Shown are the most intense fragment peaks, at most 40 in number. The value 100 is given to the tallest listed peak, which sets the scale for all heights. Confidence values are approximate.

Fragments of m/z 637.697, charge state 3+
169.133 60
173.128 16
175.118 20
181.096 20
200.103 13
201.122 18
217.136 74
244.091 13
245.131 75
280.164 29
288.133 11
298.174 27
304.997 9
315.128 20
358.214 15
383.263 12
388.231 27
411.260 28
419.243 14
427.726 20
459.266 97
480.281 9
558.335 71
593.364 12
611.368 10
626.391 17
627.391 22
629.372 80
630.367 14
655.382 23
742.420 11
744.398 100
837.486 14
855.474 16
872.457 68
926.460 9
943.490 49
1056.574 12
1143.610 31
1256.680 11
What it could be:
1) LMLPTVISLAQDAVANVR	99%
Mods: none | Theoretical neutral mass: 1910.0659 Da | Share of listed intensity explained: 82% | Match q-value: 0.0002 | Precursor neutral mass: 1910.069 Da | Order taken from the database: L1-M2, P4-V6, N16-V17
Peak identities: 173.13 [int. TV-CO], 175.12 [y_1], 200.10 [int. AQ], 201.12 [int. TV], 217.14 [a_2], 244.09 [int. QD], 245.13 [b_2], 280.16 [int. PTV-H2O], 298.17 [int. PTV], 315.13 [int. AQD], 358.21 [b_3], 388.23 [y_3], 411.26 [int. LPTV], 427.73 [y_8-H2O++], 459.27 [y_4], 558.34 [y_5], 627.39 [a_6], 629.37 [y_6], 655.38 [b_6], 744.40 [y_7], 837.49 [b_8-H2O], 872.46 [y_8], 926.46 [y_9-NH3], 943.49 [y_9], 1056.57 [y_10], 1143.61 [y_11], 1256.68 [y_12]

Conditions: Protein cleavage by trypsin. How were the spectra acquired? On Q Exactive HF-X, using HCD.